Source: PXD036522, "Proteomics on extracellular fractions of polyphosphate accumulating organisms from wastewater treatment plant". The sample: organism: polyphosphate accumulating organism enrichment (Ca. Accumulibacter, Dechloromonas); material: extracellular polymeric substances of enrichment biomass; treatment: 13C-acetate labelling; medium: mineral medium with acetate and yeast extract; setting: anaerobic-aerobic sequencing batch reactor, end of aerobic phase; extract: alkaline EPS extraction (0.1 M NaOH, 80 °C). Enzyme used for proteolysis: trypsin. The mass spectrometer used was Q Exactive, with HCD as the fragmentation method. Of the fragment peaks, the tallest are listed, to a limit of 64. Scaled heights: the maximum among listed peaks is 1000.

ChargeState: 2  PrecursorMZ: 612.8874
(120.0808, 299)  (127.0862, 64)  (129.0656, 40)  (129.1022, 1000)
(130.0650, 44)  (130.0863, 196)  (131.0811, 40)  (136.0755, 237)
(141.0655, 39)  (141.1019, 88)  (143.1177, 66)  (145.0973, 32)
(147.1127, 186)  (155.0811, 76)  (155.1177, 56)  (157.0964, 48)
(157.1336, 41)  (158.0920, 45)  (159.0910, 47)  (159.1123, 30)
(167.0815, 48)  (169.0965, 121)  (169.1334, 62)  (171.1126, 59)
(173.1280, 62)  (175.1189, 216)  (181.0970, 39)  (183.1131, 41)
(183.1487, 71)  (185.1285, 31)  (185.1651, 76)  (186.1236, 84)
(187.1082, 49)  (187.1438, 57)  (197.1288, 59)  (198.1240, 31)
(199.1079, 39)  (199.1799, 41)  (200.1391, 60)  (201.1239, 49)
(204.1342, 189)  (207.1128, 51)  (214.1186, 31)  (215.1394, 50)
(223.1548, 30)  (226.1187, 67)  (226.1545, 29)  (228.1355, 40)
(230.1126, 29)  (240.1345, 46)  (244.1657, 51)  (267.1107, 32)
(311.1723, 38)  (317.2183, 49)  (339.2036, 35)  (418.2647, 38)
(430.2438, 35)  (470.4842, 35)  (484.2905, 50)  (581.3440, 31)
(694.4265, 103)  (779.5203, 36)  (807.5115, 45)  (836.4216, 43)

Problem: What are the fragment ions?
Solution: 147.1127 (y1), 204.1342 (y2), 317.2183 (y3), 418.2647 (y4), 484.2905 (b4), 581.3440 (b5), 694.4265 (b6), 807.5115 (b7), 129.1022 (y1-H2O), 130.0863 (y1-NH3), 186.1236 (y2-H2O), 187.1082 (y2-NH3), 339.2036 (b6-NH3^2+), 779.5203 (a7)

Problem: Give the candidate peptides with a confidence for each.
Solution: RVVEPIITLGK
ID confidence: 99%

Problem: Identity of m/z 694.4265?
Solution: m/z 694.4265 is b6: the first 6 residues (RVVEPI), charge 1+.